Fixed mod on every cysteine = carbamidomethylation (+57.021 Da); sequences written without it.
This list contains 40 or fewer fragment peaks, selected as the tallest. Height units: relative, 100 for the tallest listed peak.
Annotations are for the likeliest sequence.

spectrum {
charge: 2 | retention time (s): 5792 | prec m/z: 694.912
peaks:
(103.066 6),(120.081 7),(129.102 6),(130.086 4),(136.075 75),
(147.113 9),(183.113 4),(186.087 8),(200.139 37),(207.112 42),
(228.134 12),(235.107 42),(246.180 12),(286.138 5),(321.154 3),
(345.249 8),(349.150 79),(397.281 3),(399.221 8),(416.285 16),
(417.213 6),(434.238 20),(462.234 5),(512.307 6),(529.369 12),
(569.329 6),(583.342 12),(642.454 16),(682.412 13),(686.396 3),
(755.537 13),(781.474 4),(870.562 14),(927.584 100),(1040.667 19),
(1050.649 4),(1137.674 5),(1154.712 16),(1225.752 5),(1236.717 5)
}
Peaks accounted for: y1-H2O 129.102, y1-NH3 130.086, immonium Y 136.075, y1 147.113, int. AN 186.087, int. NI-CO 200.139, a2 207.112, int. NI 228.134, b2 235.107, y2 246.180, int. IGD 286.138, a3 321.154, y3 345.249, b3 349.150, int. IIAV 397.281, int. IGDI 399.221, y4 416.285, a4 434.238, b4 462.234, y5 529.369, y6 642.454, parent-NH3^2 686.396, y7 755.537, y8 870.562, y9 927.584, y10 1040.667, y11-NH3 1137.674, y11 1154.712, y12 1225.752
ID: YANIGDIIIAVVK
Confidence: almost certain
Mods: none | Chemical formula: C65H109N15O18 | Theoretical neutral mass: 1387.8075 Da | Share of listed intensity explained: 89% | Bond coverage: 12 of 12 | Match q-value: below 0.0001 | Protein match: Large ribosomal subunit protein uL14c (rpl14, P06381) | Residues: 32-44 | Organism: Marchantia polymorpha | Measured neutral mass: 1387.809 Da

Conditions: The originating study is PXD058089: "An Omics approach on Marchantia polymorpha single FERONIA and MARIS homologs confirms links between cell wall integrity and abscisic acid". Organism of origin: Marchantia polymorpha. Experimental condition: run type: fraction series; material: thallus with rhizoids; pooled conditions: Tak-1, Tak-2, Mpfer-1, Mpmri-1; extract: strong cation exchange fractionation; fraction: SCX fraction 8. For digestion, trypsin was used. The instrument in this experiment was Q Exactive Plus; ions were fragmented by HCD.